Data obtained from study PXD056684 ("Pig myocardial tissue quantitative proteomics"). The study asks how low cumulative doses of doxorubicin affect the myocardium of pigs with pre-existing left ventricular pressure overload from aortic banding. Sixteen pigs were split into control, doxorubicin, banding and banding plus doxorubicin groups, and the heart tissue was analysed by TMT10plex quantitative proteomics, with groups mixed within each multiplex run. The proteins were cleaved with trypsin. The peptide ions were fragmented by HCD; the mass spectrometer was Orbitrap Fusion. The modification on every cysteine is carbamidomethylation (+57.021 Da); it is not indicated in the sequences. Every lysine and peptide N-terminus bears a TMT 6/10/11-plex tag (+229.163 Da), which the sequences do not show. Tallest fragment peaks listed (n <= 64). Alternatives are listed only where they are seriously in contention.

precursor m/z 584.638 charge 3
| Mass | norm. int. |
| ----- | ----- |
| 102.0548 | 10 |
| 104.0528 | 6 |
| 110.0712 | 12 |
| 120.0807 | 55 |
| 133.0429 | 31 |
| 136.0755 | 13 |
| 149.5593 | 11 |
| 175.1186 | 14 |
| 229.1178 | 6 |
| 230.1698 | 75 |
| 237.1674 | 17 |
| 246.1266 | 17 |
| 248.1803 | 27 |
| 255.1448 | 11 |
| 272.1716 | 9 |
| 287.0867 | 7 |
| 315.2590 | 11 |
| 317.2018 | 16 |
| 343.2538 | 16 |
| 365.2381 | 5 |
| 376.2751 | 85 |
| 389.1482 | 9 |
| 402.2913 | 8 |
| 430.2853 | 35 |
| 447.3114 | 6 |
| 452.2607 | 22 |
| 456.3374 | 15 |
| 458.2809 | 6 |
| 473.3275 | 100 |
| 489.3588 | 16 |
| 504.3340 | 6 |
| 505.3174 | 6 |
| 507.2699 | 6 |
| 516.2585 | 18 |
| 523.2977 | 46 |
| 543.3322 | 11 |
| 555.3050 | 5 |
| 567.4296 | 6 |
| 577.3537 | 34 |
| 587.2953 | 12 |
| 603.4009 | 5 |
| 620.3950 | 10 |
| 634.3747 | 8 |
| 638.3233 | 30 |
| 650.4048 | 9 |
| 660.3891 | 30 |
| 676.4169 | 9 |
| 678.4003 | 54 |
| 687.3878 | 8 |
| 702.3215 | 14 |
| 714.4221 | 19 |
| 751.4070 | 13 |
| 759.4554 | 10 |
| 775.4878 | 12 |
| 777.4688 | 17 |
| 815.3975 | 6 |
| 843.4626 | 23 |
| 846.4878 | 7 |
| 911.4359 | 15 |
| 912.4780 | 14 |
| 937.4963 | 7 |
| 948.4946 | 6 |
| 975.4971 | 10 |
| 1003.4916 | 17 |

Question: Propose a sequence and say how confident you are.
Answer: SIFTVCLDAPM[Oxidation]PR
Est. probability: 0.99

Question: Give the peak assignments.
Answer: 104.0528 -> immonium M; 120.0807 -> immonium F; 133.0429 -> immonium C(cam); 175.1186 -> y1; 230.1698 -> cleaved tag; 255.1448 -> y2-NH3; 272.1716 -> y2; 317.2018 -> b1; 389.1482 -> int. CLD; 402.2913 -> a2; 430.2853 -> b2; 452.2607 -> y4-CH4SO; 516.2585 -> y4; 523.2977 -> y5-CH4SO; 577.3537 -> b3; 587.2953 -> y5; 638.3233 -> y6-CH4SO; 650.4048 -> a4; 660.3891 -> b4-H2O; 678.4003 -> b4; 702.3215 -> y6; 751.4070 -> y7-CH4SO; 759.4554 -> b5-H2O; 777.4688 -> b5; 911.4359 -> y8-CH4SO; 937.4963 -> b6